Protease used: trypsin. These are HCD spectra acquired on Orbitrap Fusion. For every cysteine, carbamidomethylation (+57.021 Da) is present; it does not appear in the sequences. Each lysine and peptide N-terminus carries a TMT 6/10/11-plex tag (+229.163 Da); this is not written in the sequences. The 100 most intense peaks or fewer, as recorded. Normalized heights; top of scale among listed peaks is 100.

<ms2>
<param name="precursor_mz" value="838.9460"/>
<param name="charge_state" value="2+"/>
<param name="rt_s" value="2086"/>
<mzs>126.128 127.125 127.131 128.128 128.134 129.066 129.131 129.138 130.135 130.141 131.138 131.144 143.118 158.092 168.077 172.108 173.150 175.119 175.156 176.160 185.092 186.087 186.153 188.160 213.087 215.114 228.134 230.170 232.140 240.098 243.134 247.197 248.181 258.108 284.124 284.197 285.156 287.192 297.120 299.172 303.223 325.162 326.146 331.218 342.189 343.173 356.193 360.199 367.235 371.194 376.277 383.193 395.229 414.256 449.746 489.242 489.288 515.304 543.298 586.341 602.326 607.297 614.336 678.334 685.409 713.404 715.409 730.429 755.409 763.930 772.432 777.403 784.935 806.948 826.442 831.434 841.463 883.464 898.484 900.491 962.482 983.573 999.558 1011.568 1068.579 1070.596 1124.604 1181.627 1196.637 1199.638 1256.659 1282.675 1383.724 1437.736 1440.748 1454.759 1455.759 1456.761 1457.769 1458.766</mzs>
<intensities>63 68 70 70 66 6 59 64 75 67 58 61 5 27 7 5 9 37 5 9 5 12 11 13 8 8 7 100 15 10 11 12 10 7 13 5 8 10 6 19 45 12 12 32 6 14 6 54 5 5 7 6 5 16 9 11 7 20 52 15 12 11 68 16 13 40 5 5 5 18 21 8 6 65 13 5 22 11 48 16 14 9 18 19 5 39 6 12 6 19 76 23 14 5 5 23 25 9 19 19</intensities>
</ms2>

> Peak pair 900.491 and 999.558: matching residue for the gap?
Spacing 99.067 -> valine (V), residue mass 99.068.

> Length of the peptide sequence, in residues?
It has 13 residues.

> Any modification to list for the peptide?
Yes, this peptide carries oxidation on M2.

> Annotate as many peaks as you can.
175.119: y1; 232.140: y2; 360.199: y3; 489.242: y4; 602.326: y5; 715.409: y6; 772.432: y7; 900.491: y8; 999.558: y9; 1070.596: y10; 1199.638: y11; 331.218: b1; 607.297: b3; 678.334: b4; 777.403: b5; 962.482: b7; 158.092: y1-NH3; 215.114: y2-NH3; 342.189: y3-H2O; 343.173: y3-NH3; 755.409: y7-NH3; 883.464: y8-NH3; 1181.627: y11-H2O; 1282.675: y12-CH4SO; 414.256: b2-CH4SO; 543.298: b3-CH4SO; 614.336: b4-CH4SO; 713.404: b5-CH4SO; 841.463: b6-CH4SO; 898.484: b7-CH4SO; 1011.568: b8-CH4SO; 303.223: a1; 806.948: parent-CH4SO 2+; 284.197: internal GLL; 285.156: internal VQG; 299.172: internal AVQ; 356.193: internal AVQG; 371.194: internal LEQ; 230.170: whole tag; 126.128: tag reporter; 127.125: tag reporter; 127.131: tag reporter; 128.128: tag reporter; 128.134: tag reporter; 129.131: tag reporter; 129.138: tag reporter; 130.135: tag reporter; 130.141: tag reporter; 131.138: tag reporter; 131.144: tag reporter

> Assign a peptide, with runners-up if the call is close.
TM[+15.9949]EAVQGLLEQGR
Confidence in the match: very high, 99%

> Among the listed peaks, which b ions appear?
b1, b3, b4, b5 and b7.